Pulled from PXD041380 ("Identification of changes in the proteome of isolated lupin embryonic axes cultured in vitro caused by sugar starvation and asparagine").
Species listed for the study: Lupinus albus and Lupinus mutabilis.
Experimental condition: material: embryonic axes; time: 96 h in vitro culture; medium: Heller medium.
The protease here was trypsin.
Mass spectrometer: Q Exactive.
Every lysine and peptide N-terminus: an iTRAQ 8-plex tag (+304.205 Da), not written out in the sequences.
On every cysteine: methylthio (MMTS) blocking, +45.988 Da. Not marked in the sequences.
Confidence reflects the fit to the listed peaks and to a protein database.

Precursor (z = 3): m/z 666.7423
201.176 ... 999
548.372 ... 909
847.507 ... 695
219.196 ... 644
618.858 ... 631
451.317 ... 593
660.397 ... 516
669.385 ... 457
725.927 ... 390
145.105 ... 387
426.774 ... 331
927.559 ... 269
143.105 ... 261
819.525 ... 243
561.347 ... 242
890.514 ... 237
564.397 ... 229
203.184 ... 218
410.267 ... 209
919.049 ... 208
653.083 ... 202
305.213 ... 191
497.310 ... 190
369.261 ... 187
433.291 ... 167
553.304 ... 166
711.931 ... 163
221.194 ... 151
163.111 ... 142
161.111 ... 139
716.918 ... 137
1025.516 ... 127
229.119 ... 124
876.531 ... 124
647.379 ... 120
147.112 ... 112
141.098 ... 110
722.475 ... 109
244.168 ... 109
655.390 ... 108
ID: KQQQESLPK
Estimated confidence: 99%
Chemical formula: C67[13C]21H152N23[15N]3O25
Monoisotopic mass: 1997.2038 Da
Backbone bonds with an ion: 6 of 8
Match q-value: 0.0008
Residues the ladder does not order: E5-S6
Peak identities: [(305.213, "cleaved tag"), (369.261, "b1(2+)"), (433.291, "b2(2+)"), (451.317, "y1"), (548.372, "y2"), (561.347, "b4(2+)"), (669.385, "b6(2+)"), (716.918, "b7-H2O(2+)"), (725.927, "b7(2+)")]